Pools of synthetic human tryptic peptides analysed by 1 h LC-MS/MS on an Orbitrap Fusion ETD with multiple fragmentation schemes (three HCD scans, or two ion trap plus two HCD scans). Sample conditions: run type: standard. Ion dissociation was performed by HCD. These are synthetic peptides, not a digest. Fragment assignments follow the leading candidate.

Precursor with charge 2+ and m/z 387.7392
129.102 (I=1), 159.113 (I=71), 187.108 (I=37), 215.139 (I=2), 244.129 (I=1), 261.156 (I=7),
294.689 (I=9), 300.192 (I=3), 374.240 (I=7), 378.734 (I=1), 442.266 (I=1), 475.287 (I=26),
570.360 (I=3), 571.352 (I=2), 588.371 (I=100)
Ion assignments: 261.16 y2 +NK | 374.24 y3 +I | 475.29 y4 +T | 588.37 y5 +I | 294.69 y5(2+) | 187.11 b2 +SV | 300.19 b3 +I | 129.10 y1-18 | 244.13 y2-17 | 570.36 y5-18 | 159.11 a2 | 378.73 precursor-18(2+) | 215.14 int IT | 442.27 int ITIN
Sequences that fit: {"SVITINK": "confident, 98%"}
Elemental formula: C34H63N9O11
Calculated monoisotopic mass: 773.4647 Da
Precursor mass error: -1.1 ppm
Cleavages seen: 4 of 6
Order taken from the database: S1-V2, N6-K7